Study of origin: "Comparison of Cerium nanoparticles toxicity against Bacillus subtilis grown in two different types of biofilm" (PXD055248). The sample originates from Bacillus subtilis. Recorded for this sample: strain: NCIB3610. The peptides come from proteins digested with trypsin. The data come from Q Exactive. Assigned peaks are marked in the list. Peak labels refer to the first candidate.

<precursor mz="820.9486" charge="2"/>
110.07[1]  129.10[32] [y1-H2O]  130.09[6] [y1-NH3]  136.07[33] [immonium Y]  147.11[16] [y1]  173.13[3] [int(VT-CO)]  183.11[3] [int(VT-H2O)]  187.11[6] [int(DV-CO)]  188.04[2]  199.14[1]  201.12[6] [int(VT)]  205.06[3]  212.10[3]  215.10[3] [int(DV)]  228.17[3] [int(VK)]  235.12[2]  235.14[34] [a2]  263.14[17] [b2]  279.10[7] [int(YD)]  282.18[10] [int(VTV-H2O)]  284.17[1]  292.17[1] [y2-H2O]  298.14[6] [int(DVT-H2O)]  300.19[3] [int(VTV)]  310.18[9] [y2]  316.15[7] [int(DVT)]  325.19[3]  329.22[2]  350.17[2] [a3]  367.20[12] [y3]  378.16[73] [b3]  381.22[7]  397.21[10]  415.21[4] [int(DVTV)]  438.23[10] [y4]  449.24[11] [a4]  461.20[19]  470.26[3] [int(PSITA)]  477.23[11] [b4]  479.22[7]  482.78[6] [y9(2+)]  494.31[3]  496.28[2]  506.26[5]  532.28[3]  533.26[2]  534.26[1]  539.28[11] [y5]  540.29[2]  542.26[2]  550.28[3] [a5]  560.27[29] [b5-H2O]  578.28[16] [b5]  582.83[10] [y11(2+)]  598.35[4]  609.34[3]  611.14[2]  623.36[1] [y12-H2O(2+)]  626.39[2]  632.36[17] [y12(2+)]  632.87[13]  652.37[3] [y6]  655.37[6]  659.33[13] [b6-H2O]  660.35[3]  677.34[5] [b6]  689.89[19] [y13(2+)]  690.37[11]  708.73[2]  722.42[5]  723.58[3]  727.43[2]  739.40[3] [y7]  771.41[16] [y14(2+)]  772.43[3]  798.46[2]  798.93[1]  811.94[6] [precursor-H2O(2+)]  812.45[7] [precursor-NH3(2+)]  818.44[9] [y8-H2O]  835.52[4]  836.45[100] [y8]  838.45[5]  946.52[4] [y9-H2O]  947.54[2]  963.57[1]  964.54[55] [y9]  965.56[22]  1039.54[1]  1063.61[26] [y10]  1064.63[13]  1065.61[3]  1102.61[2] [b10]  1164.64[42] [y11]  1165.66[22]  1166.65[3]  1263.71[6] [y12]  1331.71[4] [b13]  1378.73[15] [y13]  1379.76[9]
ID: VYDVTVKPSITAGYK
Conf.: very strong
Explained intensity: 77%; Bonds covered: 14 of 14; Protein: Bacillopeptidase F (bpr, P16397); Residues: 625-639; Protein's organism: Bacillus subtilis; Observed mass: 1639.883 Da; Peptide ends: one end was not made by the enzyme